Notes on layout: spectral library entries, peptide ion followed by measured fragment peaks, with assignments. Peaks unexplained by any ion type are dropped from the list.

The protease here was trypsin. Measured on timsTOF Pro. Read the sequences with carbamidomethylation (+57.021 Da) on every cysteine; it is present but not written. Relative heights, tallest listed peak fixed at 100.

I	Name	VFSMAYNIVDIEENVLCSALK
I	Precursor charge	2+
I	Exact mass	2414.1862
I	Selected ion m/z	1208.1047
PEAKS
> 260.193 1.7 [y2]
> 418.268 1.7 [y4]
> 536.253 5.9 [b5]
> 578.297 2.2 [y5]
> 671.320 2.8 [a6]
> 699.318 8.0 [b6]
> 796.329 2.8 [b7-NH3]
> 813.356 4.4 [b7]
> 904.490 5.1 [y8]
> 926.445 9.3 [b8]
> 1033.531 2.1 [y9]
> 1162.578 19.9 [y10]
> 1199.098 4.3 [parent-H2O^2]
> 2415.189 100.0 [parent]
Certainty: 99%

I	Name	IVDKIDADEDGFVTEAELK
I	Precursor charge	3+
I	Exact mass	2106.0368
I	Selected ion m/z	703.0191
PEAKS
> 371.229 5.8 [y3-H2O]
> 442.273 5.9 [y4-H2O]
> 472.240 5.2 [int DKID]
> 557.765 6.9 [b10^2]
> 569.355 7.7 [b5]
> 571.305 16.9 [y5-H2O]
> 586.285 6.4 [b11^2]
> 589.322 24.8 [y5]
> 690.368 95.8 [y6]
> 789.433 100.0 [y7]
> 870.463 8.2 [b8]
> 993.525 10.4 [y9]
> 997.481 11.0 [y18^2]
> 1108.543 7.1 [y10]
> 1171.558 10.4 [b11]
Certainty: 99%

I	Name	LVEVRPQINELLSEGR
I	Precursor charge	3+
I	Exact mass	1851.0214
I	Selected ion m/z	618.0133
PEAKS
> 385.216 1.5 [int EVR]
> 448.212 7.9 [y4]
> 484.291 1.2 [int VEVR]
> 525.302 2.3 [b9^2]
> 544.266 1.0 [y5-NH3]
> 561.296 9.5 [y5]
> 589.830 2.5 [b10^2]
> 597.368 3.0 [b5]
> 612.337 1.3 [parent-NH3^3]
> 674.382 11.0 [y6]
> 697.873 1.1 [y12-NH3^2]
> 794.486 1.7 [a7]
> 802.433 4.6 [b14-NH3^2]
> 811.432 8.0 [y14-H2O^2]
> 822.478 8.2 [b7]
> 907.574 3.0 [a8]
> 917.474 5.7 [y8]
> 935.555 2.0 [b8]
> 1178.675 1.5 [b10]
> 1411.774 6.8 [y12]
> 1510.835 22.3 [y13]
> 1621.857 19.9 [y14-H2O]
> 1639.874 100.0 [y14]
> 1720.945 3.5 [y15-H2O]
> 1738.945 21.5 [y15]
Certainty: 99%

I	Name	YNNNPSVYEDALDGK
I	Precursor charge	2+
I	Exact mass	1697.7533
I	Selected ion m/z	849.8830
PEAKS
> 261.087 3.1 [b2-NH3]
> 278.112 10.5 [b2]
> 319.160 5.4 [y3]
> 392.155 10.4 [b3]
> 432.246 11.1 [y4]
> 478.204 11.6 [a4]
> 489.173 8.0 [b4-NH3]
> 503.281 11.6 [y5]
> 506.196 23.0 [b4]
> 597.291 11.1 [y11^2]
> 618.311 16.0 [y6]
> 690.287 6.4 [b6]
> 702.820 4.1 [y13-NH3^2]
> 747.354 19.3 [y7]
> 772.336 7.5 [b7-NH3]
> 789.350 4.5 [b7]
> 840.866 16.6 [parent-H2O^2]
> 892.390 3.4 [y8-H2O]
> 910.417 51.6 [y8]
> 1009.489 9.5 [y9]
> 1010.483 9.5 [y9 isotope]
> 1078.506 3.4 [y10-H2O]
> 1096.518 13.9 [y10]
> 1175.566 7.8 [y11-H2O]
> 1193.566 100.0 [y11]
> 1421.660 7.3 [y13]
> 1698.754 53.8 [parent]
Certainty: 99%